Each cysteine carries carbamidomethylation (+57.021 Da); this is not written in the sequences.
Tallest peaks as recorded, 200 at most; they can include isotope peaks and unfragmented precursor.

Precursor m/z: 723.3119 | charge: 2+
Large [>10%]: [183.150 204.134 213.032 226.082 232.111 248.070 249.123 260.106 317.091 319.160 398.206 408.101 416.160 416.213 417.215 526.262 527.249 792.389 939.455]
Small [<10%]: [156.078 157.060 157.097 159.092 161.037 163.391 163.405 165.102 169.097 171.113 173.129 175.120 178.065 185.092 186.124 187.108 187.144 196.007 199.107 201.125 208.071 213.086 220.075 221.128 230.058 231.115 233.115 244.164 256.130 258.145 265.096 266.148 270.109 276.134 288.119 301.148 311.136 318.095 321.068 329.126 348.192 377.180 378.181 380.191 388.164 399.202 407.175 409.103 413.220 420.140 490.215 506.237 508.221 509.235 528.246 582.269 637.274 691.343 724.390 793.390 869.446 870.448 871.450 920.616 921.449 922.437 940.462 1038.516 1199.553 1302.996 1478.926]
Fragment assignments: 204.134 y2, 319.160 y3, 416.213 y4, 691.343 y6, 792.389 y7, 939.455 y8, 1038.516 y9, 248.070 b2, 408.101 b3, 186.124 y2-H2O, 187.108 y2-NH3, 301.148 y3-H2O, 398.206 y4-H2O, 527.249 y5-NH3, 921.449 y8-H2O, 922.437 y8-NH3, 230.058 b2-H2O, 220.075 a2, 185.092 int PN(+0.98)-CO, 213.086 int PN(+0.98), 221.128 int FT-CO, 231.115 int FT-H2O, 232.111 int CV-CO, 249.123 int FT, 260.106 int CV, 270.109 int PN(+0.98)G, 276.134 int FQ, 321.068 int CC, 348.192 int VFT, 377.180 int TFQ, 407.175 int CVF, 420.140 int CCV, 508.221 int CVFT, 233.115 int CV-CO 13C, 409.103 b3 13C, 417.215 y4 13C, 793.390 y7 13C, 940.462 y8 13C
First choice: SCCVFTFQPN(+0.98)GK (confidence 0.99)
Modified residues: deamidation on N10
Chemical formula: C62H92N16O20S2
Calculated monoisotopic mass: 1444.6115 Da
Precursor error: -1.6 ppm
Explained intensity: 63%
Protein match: Tripartite motif-containing protein 3 (Trim3, Q9R1R2)
Protein's organism: Mus musculus
Stretches of unproven order: S1-C2, F7-Q8, G11-K12

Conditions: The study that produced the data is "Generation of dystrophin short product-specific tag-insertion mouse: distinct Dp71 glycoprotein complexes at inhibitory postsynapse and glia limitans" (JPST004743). Species of origin: Mus musculus. Proteins were digested with trypsin. MS2 spectra: HCD, acquired on Q Exactive.